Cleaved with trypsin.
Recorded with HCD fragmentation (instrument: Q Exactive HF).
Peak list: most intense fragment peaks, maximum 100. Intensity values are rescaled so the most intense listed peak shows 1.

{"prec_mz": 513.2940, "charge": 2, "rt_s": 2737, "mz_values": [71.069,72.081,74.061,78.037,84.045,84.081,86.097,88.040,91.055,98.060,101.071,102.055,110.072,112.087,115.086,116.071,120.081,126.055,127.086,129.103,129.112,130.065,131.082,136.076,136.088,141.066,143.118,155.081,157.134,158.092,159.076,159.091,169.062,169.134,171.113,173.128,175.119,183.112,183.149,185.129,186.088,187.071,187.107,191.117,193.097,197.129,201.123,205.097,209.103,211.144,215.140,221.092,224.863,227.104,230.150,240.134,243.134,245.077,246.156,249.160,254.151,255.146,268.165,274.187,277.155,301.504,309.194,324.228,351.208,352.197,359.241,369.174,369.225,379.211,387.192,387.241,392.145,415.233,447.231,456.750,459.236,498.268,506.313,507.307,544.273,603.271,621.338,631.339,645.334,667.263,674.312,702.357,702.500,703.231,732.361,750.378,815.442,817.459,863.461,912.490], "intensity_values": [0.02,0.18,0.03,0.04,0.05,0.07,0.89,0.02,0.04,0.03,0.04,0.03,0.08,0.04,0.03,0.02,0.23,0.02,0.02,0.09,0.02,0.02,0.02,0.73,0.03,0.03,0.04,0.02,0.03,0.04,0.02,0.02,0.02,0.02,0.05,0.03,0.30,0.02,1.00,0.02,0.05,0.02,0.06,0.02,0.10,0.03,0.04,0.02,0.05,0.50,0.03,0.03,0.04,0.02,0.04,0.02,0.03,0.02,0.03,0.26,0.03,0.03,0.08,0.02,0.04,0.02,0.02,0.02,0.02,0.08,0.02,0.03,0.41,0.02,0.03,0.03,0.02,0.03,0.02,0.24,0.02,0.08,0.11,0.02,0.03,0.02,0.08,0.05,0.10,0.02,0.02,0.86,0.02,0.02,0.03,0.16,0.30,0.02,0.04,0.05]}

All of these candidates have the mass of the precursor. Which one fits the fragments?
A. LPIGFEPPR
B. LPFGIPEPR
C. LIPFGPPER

A
b and y ion matches: 10 for A, 7 for B and 6 for C.

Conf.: 0.99
Ion assignments: 175.119 = y(1), 369.225 = y(3), 498.268 = y(4), 645.334 = y(5), 702.357 = y(6), 815.442 = y(7), 912.490 = y(8), 456.750 = y(8)^2, 211.144 = b(2), 324.228 = b(3), 158.092 = y(1)-NH3, 255.146 = y(2)-NH3, 352.197 = y(3)-NH3, 183.149 = a(2), 143.118 = IG-CO internal, 171.113 = IG internal, 205.097 = GF internal, 227.104 = EP internal, 268.165 = PIG internal, 415.233 = PIGF internal, 544.273 = PIGFE internal, 84.045 = imm E-H2O, 86.097 = imm L/I, 102.055 = imm E, 112.087 = imm R-NH3, 120.081 = imm F, 129.112 = imm R